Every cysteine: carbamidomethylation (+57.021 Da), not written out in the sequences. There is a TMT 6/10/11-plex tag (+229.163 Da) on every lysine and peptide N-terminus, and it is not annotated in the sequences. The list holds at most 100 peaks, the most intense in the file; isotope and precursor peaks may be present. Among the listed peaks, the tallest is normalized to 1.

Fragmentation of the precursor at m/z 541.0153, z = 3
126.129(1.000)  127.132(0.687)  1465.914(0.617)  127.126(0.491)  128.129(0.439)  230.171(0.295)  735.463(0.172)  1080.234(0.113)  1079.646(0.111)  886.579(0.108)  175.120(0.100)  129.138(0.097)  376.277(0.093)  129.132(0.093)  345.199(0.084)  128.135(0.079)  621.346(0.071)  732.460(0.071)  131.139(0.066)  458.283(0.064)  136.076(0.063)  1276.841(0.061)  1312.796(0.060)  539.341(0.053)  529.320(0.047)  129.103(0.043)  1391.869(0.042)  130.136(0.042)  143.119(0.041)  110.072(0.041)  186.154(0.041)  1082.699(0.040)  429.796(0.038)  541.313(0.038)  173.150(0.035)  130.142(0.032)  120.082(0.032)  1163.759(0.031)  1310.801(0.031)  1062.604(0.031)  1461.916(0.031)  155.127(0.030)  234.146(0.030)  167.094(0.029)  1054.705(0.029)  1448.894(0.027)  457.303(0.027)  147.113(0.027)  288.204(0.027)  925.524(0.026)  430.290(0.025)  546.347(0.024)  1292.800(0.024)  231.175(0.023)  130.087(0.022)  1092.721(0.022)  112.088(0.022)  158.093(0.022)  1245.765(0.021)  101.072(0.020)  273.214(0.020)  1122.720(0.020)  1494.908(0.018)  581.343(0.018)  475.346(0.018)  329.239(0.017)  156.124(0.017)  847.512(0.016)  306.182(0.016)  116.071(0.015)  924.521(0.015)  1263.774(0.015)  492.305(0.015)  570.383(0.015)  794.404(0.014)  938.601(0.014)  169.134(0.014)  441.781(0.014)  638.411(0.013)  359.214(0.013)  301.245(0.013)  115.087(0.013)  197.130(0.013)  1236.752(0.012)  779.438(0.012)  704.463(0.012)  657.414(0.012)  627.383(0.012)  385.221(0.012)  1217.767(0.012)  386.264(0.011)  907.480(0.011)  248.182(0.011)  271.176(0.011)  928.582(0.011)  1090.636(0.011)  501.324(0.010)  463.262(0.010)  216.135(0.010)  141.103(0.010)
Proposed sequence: DLAKPVYK
Reliability: 0.99
PTMs: only the fixed ones; Formula: C68[13C]12H132N13[15N]3O18; Calculated mass: 1620.0219 Da; Matched intensity: 64%; Bonds covered: 7 of 7; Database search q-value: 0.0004; Protein: 2-aminoethylphosphonate ABC transporter substrate-binding protein (H16_B1950, Q0JZU2); Location: 155-162; Organism: Cupriavidus necator; Precursor neutral mass: 1620.024 Da; Order not shown by the fragments: none
Peaks accounted for:
126.129,tag reporter
127.126,tag reporter
127.132,tag reporter
128.129,tag reporter
128.135,tag reporter
129.132,tag reporter
129.138,tag reporter
130.136,tag reporter
130.142,tag reporter
131.139,tag reporter
136.076,imm Y
230.171,intact tag
231.175,intact tag isotope
345.199,b1
376.277,y1
430.290,a2
458.283,b2
501.324,a3
529.320,b3
539.341,y2
638.411,y3
735.463,y4
886.579,b4
1054.705,a6
1082.699,b6
1092.721,y5
1163.759,y6
1217.767,a7
1245.765,b7
1276.841,y7

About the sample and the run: The sample under study is from Cupriavidus necator H16. The sample: strain: H16; material: cells. Protein digestion was performed with trypsin. For these measurements the instrument was Q Exactive. Peaks come from MaxQuant's processed lists, in which most multiply charged fragments are given as 1+.